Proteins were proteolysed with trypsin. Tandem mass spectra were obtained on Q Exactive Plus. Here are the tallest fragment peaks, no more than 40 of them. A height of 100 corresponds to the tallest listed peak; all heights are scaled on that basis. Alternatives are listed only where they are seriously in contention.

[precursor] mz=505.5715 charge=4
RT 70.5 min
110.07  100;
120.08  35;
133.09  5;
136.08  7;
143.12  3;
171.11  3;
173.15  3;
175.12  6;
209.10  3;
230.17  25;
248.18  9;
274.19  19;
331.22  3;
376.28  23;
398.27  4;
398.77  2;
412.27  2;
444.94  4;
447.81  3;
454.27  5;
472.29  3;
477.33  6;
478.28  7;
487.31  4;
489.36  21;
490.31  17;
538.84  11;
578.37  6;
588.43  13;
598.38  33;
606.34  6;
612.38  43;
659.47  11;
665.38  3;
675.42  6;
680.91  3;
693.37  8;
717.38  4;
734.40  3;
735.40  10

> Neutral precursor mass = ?
Take the m/z, subtract 1.00728, multiply what remains by 4, and you get 2018.257 Da.

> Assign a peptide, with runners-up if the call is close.
[TMT6plex]-QVRPIVGPFHAVLK[TMT6plex] (99%)

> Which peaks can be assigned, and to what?
110.07 [H immonium] | 612.38 [b9(2+)] | 120.08 [F immonium] | 230.17 [intact tag] | 376.28 [y1] | 489.36 [y2] | 490.31 [b7(2+)] | 588.43 [y3] | 659.47 [y4] | 538.84 [b8(2+)] | 454.27 [b10(3+)] | 171.11 [int(AV)] | 209.10 [int(HA)] | 143.12 [int(AV-CO)] | 472.29 [y6(2+)] | 665.38 [int(PFHAVL)] | 680.91 [b10(2+)] | 412.27 [b5(2+)] | 398.77 [y5(2+)]
Probable second peptide in the scan: [TMT6plex]-TFQSFPTTK[TMT6plex] (3+, m/z 505.63): 477.33 [y2] | 478.28 [b2] | 578.37 [y3] | 606.34 [b3] | 675.42 [y4] | 693.37 [b4]